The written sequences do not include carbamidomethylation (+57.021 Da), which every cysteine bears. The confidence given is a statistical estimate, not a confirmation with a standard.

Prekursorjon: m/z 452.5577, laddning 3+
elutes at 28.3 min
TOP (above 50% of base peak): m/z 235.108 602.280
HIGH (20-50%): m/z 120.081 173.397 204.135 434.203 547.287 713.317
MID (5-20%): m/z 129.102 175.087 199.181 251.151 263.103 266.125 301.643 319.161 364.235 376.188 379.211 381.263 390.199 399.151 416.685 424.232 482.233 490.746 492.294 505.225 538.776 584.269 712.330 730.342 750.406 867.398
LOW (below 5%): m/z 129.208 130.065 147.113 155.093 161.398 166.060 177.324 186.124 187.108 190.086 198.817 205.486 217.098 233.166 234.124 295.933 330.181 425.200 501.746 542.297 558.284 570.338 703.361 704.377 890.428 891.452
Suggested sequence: DFLLHQPN(deam)AN(deam)GK
Posterior probability: 99%
Alternative assignments: none
Modified residues: deamidation on N8 and deamidation on N10 | Elemental formula: C60H90N16O20 | Precursor mass error: -0.3 ppm | From protein: Carboxymethylenebutenolidase (clcD2, A0A0D8FRK6) | Organism: Ferrimicrobium acidiphilum | Neutral mass: 1354.651 Da | Residues whose order the peaks leave open: D1-F2
Peak identities: imm. F (120.081) | y1-H2O (129.102) | y1 (147.113) | y2-H2O (186.124) | y2-NH3 (187.108) | y2 (204.135) | a2 (235.108) | int. LH (251.151) | b2 (263.103) | int. HQ (266.125) | y6++ (301.643) | y3 (319.161) | int. LLH (364.235) | b3 (376.188) | int. LHQ (379.211) | y4 (390.199) | int. PN(deam)AN(deam) (399.151) | y8++ (434.203) | y9-NH3++ (482.233) | y9++ (490.746) | int. LLHQ (492.294) | y5 (505.225) | y10-NH3++ (538.776) | y10++ (547.287) | y6 (602.280) | y7-NH3 (713.317) | y7 (730.342) | y8 (867.398)

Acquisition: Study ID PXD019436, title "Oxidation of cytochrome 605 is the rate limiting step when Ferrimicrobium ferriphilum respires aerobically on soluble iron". This one is from Ferrimicrobium acidiphilum DSM 19497. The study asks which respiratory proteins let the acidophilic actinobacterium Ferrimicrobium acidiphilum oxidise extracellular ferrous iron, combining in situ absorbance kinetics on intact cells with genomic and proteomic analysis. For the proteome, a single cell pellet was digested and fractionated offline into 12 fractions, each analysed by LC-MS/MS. The enzyme used for digestion was trypsin. Peptides were fragmented with HCD and the spectra were recorded on Orbitrap Fusion.